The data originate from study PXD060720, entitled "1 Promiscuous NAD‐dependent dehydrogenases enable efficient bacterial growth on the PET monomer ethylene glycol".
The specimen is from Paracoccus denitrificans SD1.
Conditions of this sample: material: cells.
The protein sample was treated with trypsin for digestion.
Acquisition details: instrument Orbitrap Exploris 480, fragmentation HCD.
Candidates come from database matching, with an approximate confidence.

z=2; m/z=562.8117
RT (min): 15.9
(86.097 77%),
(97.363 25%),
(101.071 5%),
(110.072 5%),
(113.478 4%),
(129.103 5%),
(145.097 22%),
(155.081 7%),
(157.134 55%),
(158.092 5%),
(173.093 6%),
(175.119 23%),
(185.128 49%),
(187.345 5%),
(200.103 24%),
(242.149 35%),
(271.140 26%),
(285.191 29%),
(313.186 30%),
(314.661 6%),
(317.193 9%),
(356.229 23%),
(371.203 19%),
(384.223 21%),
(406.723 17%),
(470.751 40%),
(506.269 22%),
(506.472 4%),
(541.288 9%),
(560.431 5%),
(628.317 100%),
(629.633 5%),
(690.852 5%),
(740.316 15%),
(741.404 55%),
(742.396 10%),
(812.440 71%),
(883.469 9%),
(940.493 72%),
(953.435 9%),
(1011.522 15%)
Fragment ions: 175.119 -> y1 +R, 317.193 -> y3 +AA, 541.288 -> y5 +SH, 628.317 -> y6 +S, 314.661 -> y6++, 741.404 -> y7 +I, 371.203 -> y7++, 812.440 -> y8 +A, 406.723 -> y8++, 883.469 -> y9 +A, 940.493 -> y10 +G, 470.751 -> y10++, 1011.522 -> y11 +A, 506.269 -> y11++, 185.128 -> b2 +LA, 242.149 -> b3 +G, 313.186 -> b4 +A, 384.223 -> b5 +A, 158.092 -> y1-NH3, 157.134 -> a2, 285.191 -> a4, 356.229 -> a5, 200.103 -> int. AGA, 271.140 -> int. AGAA, 86.097 -> L/I immonium, 110.072 -> H immonium
Match: LAGAAISSHAAR - high, 99%
Modifications: none; Molecular formula: C47H81N17O15; Calculated monoisotopic mass: 1123.6098 Da; Intensity explained: 87%; Backbone bonds with an ion: 9 of 11; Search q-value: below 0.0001; Protein: Replicative DNA helicase (Pden_4469, A1BAI9); Position in protein: 106-117; Species: Paracoccus denitrificans